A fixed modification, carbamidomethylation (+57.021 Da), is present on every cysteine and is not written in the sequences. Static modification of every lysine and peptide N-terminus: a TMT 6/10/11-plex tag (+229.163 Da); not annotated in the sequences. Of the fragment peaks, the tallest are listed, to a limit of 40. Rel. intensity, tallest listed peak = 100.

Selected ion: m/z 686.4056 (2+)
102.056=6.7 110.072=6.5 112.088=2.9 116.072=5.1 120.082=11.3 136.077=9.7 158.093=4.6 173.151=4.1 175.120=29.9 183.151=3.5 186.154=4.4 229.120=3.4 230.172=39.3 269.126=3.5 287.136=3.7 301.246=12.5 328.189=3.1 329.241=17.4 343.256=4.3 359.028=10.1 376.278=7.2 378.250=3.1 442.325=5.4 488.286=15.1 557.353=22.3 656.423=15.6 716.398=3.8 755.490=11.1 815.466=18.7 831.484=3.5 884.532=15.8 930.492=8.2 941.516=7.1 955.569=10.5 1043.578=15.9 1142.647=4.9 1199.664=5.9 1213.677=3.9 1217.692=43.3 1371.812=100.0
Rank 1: VLDVVEALER
Chance of being right: 99%
Elemental formula: C58[13C]4H107N14[15N]O19; Calculated mass: 1370.7972 Da; Precursor mass error: -0.4 ppm; Matched intensity: 72%; Bond coverage: 8 of 9; Observed mass: 1370.797 Da; Order not shown by the fragments: L8-E9
Labelled peaks:
102.056=6.7(Imm-E) 110.072=6.5(?) 112.088=2.9(Imm-R-NH3) 116.072=5.1(?) 120.082=11.3(?) 136.077=9.7(?) 158.093=4.6(y1-NH3) 173.151=4.1(?) 175.120=29.9(y1) 183.151=3.5(?) 186.154=4.4(?) 229.120=3.4(internal-LD) 230.172=39.3(cleaved tag) 269.126=3.5(?) 287.136=3.7(y2-NH3) 301.246=12.5(a1) 328.189=3.1(internal-LDV) 329.241=17.4(b1) 343.256=4.3(?) 359.028=10.1(?) 376.278=7.2(?) 378.250=3.1(?) 442.325=5.4(b2) 488.286=15.1(y4) 557.353=22.3(b3) 656.423=15.6(b4) 716.398=3.8(y6) 755.490=11.1(b5) 815.466=18.7(y7) 831.484=3.5(?) 884.532=15.8(b6) 930.492=8.2(y8) 941.516=7.1(?) 955.569=10.5(b7) 1043.578=15.9(y9) 1142.647=4.9(?) 1199.664=5.9(?) 1213.677=3.9(?) 1217.692=43.3(?) 1371.812=100.0(p)

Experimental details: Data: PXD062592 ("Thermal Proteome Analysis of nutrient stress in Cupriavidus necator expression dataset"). Sampled organism(s): Cupriavidus necator H16. The sample: strain: H16; material: cells. The enzyme used for digestion was trypsin. Instrument used: Q Exactive. Peaks come from MaxQuant's processed lists, in which most multiply charged fragments are given as 1+.